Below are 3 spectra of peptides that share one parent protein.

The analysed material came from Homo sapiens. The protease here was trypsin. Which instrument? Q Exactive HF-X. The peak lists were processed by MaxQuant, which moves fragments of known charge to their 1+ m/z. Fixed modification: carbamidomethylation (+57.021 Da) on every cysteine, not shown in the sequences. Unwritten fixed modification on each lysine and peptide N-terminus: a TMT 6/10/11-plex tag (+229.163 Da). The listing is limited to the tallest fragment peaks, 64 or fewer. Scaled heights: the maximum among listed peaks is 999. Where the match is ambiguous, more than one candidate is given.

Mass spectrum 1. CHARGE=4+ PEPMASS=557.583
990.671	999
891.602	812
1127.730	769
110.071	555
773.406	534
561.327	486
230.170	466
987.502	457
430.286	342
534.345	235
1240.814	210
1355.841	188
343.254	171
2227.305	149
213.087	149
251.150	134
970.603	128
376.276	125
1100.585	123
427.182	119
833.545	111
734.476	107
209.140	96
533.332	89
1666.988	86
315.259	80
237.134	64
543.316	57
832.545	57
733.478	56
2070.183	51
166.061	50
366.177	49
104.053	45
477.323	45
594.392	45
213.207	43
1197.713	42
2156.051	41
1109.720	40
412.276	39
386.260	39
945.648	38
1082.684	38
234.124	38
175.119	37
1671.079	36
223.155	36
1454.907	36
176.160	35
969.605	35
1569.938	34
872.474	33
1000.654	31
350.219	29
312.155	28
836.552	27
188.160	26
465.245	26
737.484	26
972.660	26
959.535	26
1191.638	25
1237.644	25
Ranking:
1) ISMPDVDLHVKGTK: 99%
Fragment matches: 376.276 y1; 477.323 y2; 534.345 y3; 891.602 y4; 990.671 y5; 1127.730 y6; 1240.814 y7; 1355.841 y8; 1454.907 y9; 1569.938 y10; 1666.988 y11; 343.254 b1; 430.286 b2; 561.327 b3; 773.406 b5; 872.474 b6; 987.502 b7; 1100.585 b8; 1237.644 b9; 972.660 y5-H2O; 1109.720 y6-H2O; 412.276 b2-H2O; 543.316 b3-H2O; 315.259 a1; 533.332 a3; 2227.305 parent; 209.140 int HV-CO; 213.087 int PD; 223.155 int LH-CO; 237.134 int HV; 251.150 int LH; 312.155 int PDV; 350.219 int LHV; 366.177 int DLH; 427.182 int PDVD; 465.245 int VDLH; 594.392 int HVK; 104.053 imm. M; 110.071 imm. H; 230.170 whole tag

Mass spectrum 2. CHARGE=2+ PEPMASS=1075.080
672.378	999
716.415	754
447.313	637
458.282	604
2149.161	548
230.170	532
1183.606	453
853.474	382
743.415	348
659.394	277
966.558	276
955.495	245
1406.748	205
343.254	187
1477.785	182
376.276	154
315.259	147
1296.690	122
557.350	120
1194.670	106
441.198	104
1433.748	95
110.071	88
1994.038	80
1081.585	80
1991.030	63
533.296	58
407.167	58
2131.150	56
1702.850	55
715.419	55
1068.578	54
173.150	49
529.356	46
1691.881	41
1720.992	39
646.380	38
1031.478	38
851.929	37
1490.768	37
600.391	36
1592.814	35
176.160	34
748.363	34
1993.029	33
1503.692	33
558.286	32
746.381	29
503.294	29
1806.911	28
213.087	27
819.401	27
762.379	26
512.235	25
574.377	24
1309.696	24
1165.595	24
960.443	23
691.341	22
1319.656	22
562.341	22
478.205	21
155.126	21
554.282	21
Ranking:
1) IDVDAPDIDIHGPDAK: 99%
Fragment matches: 376.276 y1; 447.313 y2; 562.341 y3; 659.394 y4; 716.415 y5; 853.474 y6; 966.558 y7; 1081.585 y8; 1194.670 y9; 1309.696 y10; 1406.748 y11; 1477.785 y12; 1592.814 y13; 1691.881 y14; 1806.911 y15; 343.254 b1; 458.282 b2; 557.350 b3; 672.378 b4; 743.415 b5; 955.495 b7; 1068.578 b8; 1183.606 b9; 1296.690 b10; 1433.748 b11; 1490.768 b12; 1702.850 b14; 851.929 b14²⁺; 1165.595 b9-H2O; 315.259 a1; 529.356 a3; 715.419 a5; 2149.161 parent; 213.087 int PD; 407.167 int HGPD; 441.198 int PDID; 554.282 int PDIDI; 691.341 int PDIDIH; 110.071 imm. H; 230.170 whole tag

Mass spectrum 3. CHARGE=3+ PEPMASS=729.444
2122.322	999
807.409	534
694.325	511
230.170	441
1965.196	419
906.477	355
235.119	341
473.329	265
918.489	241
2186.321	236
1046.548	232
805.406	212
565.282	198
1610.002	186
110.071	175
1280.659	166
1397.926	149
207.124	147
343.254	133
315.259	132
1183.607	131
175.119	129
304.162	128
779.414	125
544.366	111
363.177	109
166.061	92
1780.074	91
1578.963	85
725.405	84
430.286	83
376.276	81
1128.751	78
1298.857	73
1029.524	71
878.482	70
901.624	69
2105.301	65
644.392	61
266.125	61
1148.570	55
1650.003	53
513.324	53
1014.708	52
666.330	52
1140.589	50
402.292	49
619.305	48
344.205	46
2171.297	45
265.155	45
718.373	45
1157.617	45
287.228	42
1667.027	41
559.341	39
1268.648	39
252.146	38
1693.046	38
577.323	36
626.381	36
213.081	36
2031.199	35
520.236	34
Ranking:
1) ISM[Oxidation]PDVGLNLKAPK: 99%
Fragment matches: 376.276 y1; 473.329 y2; 544.366 y3; 901.624 y4; 1014.708 y5; 1128.751 y6; 1298.857 y8; 1397.926 y9; 1610.002 y11; 343.254 b1; 430.286 b2; 577.323 b3; 1693.046 y12-CH4SO; 1780.074 y13-CH4SO; 513.324 b3-CH4SO; 725.405 b5-CH4SO; 1578.963 b11-CH4SO; 1650.003 b12-CH4SO; 315.259 a1; 402.292 a2; 2186.321 parent; 230.170 whole tag

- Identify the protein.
  Neuroblast differentiation-associated protein AHNAK (AHNAK, Q09666).